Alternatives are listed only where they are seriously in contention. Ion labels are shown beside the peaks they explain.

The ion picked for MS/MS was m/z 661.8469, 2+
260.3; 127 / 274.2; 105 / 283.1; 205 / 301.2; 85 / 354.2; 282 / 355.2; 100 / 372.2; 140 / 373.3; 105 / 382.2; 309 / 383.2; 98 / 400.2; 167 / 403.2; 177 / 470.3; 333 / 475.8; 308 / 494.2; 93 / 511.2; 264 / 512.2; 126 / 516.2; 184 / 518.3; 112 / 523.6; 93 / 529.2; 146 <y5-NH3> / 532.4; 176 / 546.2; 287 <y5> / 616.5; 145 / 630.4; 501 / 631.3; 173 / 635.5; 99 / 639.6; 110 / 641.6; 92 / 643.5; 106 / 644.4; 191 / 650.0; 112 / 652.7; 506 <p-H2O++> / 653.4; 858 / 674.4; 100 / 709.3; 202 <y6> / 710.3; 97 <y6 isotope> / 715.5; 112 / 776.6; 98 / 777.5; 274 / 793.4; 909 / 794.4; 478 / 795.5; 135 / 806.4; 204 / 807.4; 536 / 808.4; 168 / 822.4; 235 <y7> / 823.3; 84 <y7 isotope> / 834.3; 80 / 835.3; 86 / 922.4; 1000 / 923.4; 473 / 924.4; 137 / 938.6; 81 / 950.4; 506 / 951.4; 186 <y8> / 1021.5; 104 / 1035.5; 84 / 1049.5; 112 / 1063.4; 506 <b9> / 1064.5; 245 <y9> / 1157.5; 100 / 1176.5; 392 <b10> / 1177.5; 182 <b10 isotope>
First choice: EELELYQTGIK
ID confidence: 80%
Not ruled out: C[+57.0215]RNDYIQILK 10%

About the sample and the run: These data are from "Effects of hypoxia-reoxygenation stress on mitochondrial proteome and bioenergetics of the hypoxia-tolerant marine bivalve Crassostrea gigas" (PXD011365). Sample: Magallana gigas. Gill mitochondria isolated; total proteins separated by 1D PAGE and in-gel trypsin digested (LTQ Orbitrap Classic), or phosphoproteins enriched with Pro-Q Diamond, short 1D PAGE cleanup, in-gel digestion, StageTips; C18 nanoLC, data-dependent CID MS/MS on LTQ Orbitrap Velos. The enzyme used for digestion was trypsin. Fragment tolerance: 0.5 m/z.